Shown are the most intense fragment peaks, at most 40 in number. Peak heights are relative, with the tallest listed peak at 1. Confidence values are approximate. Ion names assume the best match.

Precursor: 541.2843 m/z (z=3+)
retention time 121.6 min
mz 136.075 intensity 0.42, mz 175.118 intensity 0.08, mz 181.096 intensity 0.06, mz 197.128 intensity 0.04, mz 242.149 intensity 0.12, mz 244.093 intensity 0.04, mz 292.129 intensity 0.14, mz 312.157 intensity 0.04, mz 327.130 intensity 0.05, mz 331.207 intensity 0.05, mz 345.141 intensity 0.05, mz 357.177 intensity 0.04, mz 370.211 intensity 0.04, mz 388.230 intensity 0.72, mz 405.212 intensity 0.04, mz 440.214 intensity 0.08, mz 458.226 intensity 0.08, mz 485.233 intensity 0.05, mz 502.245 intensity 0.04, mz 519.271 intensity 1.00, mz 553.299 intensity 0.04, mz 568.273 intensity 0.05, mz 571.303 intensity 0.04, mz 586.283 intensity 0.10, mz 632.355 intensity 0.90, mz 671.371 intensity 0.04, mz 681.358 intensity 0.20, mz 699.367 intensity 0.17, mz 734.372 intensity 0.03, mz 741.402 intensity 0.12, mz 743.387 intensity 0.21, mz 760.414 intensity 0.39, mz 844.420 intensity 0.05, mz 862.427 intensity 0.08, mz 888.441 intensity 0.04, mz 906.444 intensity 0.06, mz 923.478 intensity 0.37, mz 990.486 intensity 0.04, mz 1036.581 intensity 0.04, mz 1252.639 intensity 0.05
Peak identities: 175.12 [y1] | 331.21 [y3] | 388.23 [y4] | 519.27 [y5] | 632.36 [y6] | 760.41 [y7] | 923.48 [y8] | 1252.64 [y11] | 242.15 [b3] | 370.21 [b4] | 485.23 [b5] | 586.28 [b6] | 699.37 [b7] | 862.43 [b8] | 990.49 [b9] | 502.25 [y5-NH3] | 743.39 [y7-NH3] | 906.44 [y8-NH3] | 568.27 [b6-H2O] | 681.36 [b7-H2O] | 844.42 [b8-H2O] | 671.37 [a7] | 244.09 [int. QD] | 292.13 [int. YQ] | 327.13 [int. QDT-H2O] | 345.14 [int. QDT] | 357.18 [int. LQD] | 405.21 [int. IYQ] | 458.23 [int. LQDT] | 136.08 [imm. Y]
Shortlist:
* GALQDTIYQLMGGVR (99%)
Error: +1.0 ppm
Matched intensity: 91%
From protein: Inosine-5'-monophosphate dehydrogenase (guaB, P65169)
Location: 427-441
Observed mass: 1620.831 Da
Order not shown by the fragments: G1-L3, G13-V14

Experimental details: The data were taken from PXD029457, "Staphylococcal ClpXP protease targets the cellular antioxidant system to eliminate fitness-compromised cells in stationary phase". Organism(s): Staphylococcus aureus. Proteolytic enzyme: trypsin. Acquired on Orbitrap Fusion Lumos.